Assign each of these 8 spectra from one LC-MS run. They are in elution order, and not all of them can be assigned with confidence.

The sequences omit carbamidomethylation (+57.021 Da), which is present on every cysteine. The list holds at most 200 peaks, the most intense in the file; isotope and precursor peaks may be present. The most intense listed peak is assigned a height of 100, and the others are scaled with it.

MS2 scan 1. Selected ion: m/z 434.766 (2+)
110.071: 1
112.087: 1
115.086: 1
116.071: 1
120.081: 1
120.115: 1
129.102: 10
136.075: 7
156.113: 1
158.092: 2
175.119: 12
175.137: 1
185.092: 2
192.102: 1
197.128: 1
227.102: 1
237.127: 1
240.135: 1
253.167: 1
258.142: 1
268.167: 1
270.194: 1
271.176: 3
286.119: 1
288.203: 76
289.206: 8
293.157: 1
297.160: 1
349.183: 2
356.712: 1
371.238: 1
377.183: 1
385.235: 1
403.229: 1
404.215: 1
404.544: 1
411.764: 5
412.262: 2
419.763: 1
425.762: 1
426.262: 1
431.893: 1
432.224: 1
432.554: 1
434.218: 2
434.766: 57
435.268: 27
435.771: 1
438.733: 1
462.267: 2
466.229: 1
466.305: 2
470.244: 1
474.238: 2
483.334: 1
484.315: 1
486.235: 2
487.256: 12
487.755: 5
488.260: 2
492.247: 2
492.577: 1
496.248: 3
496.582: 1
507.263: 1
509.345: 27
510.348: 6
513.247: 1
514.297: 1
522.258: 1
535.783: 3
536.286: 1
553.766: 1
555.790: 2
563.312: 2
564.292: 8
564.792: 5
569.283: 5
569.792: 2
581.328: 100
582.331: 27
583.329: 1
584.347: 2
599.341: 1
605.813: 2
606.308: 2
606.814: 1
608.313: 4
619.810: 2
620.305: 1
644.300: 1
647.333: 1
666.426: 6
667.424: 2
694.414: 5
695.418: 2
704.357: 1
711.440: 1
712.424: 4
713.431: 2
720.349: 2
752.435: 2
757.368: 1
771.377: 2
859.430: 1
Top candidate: not identified

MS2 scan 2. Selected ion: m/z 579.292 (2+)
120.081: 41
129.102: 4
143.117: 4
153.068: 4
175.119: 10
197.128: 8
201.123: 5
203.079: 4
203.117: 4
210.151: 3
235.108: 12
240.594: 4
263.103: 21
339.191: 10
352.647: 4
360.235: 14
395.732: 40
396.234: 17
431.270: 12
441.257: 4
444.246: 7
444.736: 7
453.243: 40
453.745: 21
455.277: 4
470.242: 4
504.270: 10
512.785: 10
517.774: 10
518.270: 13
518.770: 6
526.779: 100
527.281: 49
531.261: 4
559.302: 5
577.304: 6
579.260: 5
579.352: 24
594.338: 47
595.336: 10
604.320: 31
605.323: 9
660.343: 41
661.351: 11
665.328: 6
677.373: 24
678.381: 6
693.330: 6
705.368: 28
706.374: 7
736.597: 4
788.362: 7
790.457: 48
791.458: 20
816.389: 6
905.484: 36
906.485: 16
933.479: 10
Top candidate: unknown

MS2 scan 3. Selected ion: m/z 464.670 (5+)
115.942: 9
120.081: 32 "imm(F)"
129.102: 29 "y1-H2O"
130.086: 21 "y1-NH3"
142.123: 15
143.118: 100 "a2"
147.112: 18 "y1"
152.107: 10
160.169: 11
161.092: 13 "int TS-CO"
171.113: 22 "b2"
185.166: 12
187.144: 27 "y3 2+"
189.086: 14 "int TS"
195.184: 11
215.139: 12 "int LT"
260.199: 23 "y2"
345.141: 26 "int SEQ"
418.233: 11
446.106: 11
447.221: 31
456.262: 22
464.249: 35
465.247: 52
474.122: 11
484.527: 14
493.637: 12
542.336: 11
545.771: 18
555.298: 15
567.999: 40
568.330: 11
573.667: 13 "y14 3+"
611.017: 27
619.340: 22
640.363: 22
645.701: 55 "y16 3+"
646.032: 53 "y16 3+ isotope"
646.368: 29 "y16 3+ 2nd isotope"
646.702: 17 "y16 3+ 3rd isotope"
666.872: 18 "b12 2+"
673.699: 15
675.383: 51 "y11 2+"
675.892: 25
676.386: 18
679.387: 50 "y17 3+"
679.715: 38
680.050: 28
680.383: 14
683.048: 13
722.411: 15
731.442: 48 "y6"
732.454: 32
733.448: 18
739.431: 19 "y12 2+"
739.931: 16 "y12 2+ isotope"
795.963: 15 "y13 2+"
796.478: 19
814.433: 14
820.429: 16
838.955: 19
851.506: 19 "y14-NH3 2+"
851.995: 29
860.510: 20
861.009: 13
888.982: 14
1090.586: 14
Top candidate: AVLTSEQLKPHQQKPNFIIK, 99%
Molecular formula: C106H175N29O29

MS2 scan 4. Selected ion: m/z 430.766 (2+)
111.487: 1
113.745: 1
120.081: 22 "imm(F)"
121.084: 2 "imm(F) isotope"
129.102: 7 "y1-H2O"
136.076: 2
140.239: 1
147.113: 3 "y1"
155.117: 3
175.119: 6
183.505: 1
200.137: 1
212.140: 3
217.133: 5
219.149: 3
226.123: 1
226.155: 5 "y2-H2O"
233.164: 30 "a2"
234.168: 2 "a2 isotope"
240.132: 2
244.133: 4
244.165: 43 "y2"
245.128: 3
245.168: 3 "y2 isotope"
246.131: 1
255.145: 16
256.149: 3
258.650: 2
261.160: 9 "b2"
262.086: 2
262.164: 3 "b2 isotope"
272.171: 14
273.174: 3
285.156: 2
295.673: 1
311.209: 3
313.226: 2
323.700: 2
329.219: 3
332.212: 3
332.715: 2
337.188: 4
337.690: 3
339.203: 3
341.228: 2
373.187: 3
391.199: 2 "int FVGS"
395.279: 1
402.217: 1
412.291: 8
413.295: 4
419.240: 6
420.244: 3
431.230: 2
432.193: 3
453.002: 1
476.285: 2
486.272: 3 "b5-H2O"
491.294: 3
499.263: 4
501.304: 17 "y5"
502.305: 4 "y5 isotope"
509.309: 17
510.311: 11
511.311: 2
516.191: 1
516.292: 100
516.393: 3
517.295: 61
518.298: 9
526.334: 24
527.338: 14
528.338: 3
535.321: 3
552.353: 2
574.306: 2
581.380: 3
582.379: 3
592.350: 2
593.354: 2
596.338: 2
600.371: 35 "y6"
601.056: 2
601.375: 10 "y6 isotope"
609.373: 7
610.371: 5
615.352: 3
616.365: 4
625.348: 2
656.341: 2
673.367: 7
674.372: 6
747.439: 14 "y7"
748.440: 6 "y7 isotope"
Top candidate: LFVGSIPK, 80%
Apparently also in the isolation window: KLAVNM(+15.99)VPFPR [z=3] - 175.119: y1; 272.171: y2; 313.226: b3; 412.291: b4; 419.240: y3; 516.292: y4; 526.334: b5; 673.367: b6

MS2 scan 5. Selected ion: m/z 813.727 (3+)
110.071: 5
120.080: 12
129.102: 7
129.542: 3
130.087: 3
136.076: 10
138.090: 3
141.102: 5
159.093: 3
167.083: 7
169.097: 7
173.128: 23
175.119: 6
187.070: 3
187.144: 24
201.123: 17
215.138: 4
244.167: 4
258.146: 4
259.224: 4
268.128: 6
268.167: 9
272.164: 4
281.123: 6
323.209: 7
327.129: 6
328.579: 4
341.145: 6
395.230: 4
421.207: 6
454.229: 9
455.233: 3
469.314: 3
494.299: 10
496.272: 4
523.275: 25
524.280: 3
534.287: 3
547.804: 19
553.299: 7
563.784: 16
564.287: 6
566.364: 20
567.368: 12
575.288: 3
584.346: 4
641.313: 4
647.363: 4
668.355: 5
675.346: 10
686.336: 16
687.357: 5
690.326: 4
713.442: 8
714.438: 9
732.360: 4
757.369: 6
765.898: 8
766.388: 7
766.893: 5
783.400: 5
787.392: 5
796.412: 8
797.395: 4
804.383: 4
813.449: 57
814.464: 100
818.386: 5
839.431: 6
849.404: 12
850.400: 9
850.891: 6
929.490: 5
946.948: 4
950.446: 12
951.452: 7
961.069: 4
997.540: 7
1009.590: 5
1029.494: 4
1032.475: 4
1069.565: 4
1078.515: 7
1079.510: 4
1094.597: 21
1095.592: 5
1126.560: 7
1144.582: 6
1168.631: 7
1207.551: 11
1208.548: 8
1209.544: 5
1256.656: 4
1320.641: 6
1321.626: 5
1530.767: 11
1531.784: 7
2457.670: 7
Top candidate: not identified

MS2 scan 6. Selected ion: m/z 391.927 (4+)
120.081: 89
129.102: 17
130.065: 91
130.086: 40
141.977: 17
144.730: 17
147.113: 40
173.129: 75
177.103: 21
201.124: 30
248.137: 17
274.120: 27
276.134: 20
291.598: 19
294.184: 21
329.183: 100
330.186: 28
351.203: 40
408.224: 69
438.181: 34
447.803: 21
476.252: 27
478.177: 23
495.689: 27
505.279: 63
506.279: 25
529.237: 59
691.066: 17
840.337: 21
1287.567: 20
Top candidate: not identified

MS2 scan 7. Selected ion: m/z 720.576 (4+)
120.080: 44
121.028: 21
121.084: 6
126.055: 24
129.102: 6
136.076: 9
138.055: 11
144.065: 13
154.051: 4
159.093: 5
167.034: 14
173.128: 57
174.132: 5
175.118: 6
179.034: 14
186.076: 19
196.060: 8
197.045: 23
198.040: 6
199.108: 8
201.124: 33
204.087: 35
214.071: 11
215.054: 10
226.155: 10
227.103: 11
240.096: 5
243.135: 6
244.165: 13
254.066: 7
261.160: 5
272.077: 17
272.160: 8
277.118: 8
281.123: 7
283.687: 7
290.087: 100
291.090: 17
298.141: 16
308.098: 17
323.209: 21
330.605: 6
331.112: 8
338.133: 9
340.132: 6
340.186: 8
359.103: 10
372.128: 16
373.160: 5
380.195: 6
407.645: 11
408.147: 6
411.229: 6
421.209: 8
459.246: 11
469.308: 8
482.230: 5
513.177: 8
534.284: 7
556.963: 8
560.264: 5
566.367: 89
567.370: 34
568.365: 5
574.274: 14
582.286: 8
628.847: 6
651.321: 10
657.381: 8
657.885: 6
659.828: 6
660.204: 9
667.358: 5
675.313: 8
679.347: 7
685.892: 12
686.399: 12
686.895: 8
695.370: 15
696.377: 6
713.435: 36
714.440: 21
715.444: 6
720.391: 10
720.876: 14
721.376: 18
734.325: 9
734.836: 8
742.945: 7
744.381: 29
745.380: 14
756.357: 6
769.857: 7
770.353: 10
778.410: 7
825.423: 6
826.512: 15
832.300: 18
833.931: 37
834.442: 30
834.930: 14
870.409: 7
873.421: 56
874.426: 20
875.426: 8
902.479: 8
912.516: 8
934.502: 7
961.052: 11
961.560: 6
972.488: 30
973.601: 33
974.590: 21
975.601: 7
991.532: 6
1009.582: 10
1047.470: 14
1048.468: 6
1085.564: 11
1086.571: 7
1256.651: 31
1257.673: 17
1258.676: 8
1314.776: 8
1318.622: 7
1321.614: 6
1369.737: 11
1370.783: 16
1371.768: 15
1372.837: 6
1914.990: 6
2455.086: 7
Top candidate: not identified

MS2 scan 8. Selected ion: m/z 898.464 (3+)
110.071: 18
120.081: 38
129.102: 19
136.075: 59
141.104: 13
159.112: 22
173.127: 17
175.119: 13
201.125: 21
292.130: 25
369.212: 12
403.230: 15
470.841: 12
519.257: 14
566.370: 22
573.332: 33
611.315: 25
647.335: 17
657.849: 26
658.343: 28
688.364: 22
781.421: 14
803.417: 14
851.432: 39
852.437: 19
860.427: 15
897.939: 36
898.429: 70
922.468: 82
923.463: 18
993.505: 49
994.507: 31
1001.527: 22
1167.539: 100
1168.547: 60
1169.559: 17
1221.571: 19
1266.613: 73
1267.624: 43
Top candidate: not identified

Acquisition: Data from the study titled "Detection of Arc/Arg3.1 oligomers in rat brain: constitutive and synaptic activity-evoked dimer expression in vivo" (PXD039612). Organism: Rattus norvegicus. Digestion enzyme: trypsin. The instrument was Orbitrap Exploris 480, and the fragmentation method was HCD.